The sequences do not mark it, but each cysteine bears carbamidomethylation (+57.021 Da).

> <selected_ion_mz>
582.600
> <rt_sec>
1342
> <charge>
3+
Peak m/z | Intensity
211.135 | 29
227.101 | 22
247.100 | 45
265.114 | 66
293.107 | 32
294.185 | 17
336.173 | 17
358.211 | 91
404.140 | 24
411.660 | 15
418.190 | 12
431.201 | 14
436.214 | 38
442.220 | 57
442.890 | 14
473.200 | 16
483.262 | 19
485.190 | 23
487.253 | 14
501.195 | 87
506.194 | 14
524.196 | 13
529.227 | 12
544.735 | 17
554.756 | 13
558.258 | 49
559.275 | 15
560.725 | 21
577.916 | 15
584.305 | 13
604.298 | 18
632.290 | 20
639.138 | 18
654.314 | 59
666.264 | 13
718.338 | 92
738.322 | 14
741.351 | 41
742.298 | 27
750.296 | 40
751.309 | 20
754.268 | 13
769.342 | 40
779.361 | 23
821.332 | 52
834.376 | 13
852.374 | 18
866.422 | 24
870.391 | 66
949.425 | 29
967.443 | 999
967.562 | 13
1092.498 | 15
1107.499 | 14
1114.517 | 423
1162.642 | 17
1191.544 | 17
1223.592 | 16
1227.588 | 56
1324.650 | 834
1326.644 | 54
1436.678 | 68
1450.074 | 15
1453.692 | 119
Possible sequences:
* EYEPLFPEEEHQAK (confidence 99%)
Modifications: none
Elemental formula: C79H112N18O27
Intensity explained: 79%
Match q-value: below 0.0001
From protein: Altered inheritance of mitochondria protein 21 (PDIGIT_LOCUS13739, A0A9W4USB4)
Residues: 521-534
Ion assignments:
* 483.262 = y4
* 741.351 = y6
* 870.391 = y7
* 967.443 = y8
* 1114.517 = y9
* 1227.588 = y10
* 1324.650 = y11
* 442.220 = y11 3+
* 1453.692 = y12
* 632.290 = b5
* 779.361 = b6
* 852.374 = y7-H2O
* 949.425 = y8-H2O
* 654.314 = y11-NH3 2+
* 1436.678 = y12-NH3
* 718.338 = y12-H2O 2+
* 404.140 = b3-H2O
* 501.195 = b4-H2O
* 265.114 = a2
* 604.298 = a5
* 227.101 = int EP
* 358.211 = int PLF
* 485.190 = int PEEE
* 487.253 = int EPLF
* 584.305 = int PLFPE

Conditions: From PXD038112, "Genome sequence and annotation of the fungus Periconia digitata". The specimen is from Periconia digitata. Recorded for this sample: strain: Y3 (CNCM I-4278); material: mycelium. Protease for the digest: trypsin. The instrument used was timsTOF Pro.